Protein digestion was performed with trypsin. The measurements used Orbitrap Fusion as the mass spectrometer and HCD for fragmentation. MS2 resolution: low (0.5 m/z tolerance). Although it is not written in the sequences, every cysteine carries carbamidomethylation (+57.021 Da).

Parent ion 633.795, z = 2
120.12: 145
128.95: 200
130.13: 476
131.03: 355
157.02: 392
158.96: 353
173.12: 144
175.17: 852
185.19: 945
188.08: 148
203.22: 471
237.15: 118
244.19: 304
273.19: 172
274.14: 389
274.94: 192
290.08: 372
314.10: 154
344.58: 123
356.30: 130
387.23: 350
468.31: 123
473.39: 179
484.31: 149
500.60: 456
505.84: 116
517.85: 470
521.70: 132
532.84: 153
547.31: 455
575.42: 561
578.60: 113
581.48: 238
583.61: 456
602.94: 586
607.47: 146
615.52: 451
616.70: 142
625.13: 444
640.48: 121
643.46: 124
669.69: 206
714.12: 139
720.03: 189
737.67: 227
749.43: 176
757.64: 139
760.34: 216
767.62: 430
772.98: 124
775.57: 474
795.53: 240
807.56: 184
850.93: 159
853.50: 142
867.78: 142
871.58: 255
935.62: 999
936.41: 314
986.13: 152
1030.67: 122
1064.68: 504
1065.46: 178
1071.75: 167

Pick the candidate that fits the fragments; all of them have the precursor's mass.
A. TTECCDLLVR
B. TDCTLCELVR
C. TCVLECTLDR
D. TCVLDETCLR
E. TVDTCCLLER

Candidate A: TTECCDLLVR. Per candidate, the matched b and y ions number 13 for A, 4 for B, 4 for C, 2 for D and 3 for E.

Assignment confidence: firm, 99%
Matched peaks:
y2 274.14
y3 387.23
y4 500.60
y5 615.52
y6 775.57
y7 935.62
y7(2+) 468.31
y8 1064.68
y8(2+) 532.84
y9(2+) 583.61
b2 203.22
b2-H2O 185.19
b6-H2O 749.43
y1 or a2 175.17
parent-H2O(2+) 625.13
y5 13C 616.70